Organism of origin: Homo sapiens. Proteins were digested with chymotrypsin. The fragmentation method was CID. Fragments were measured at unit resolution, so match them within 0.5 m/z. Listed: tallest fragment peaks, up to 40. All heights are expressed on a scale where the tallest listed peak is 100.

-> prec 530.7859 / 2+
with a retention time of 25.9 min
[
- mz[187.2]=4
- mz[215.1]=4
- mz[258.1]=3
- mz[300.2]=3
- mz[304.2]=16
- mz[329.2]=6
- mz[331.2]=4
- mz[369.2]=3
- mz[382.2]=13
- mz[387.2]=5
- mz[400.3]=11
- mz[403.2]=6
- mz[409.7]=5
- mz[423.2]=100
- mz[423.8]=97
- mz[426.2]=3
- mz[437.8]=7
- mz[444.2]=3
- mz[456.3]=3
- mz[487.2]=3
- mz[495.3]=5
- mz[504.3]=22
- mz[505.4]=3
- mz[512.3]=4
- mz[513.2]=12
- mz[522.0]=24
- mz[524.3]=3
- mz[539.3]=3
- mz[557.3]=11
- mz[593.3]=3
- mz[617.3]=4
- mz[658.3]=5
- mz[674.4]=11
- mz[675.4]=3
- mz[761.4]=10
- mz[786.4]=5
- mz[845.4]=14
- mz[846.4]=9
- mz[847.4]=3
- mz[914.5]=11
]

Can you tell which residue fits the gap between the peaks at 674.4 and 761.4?
The step is 87.0; serine (S) has residue mass 87.0 and matches it.

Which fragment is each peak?
403.2 → y3 +KQQ
504.3 → y4 +T
617.3 → y5 +I
674.4 → y6 +G
761.4 → y7 +S
437.8 → y8^2 +L
495.3 → y9^2 +D
187.2 → b2 +AD
300.2 → b3 +L
387.2 → b4 +S
444.2 → b5 +G
557.3 → b6 +I
658.3 → b7 +T
786.4 → b8 +K
914.5 → b9 +Q
258.1 → y2-NH3
487.2 → y4-NH3
369.2 → b4-H2O
426.2 → b5-H2O
539.3 → b6-H2O
522.0 → p-H2O^2
505.4 → y4+i
675.4 → y6+i

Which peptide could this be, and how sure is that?
ADLSGITKQQ (confidence 0.99)

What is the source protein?
Kallistatin (SERPINA4, P29622), residues 346 to 355.

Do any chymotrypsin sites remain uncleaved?
1, located after L3.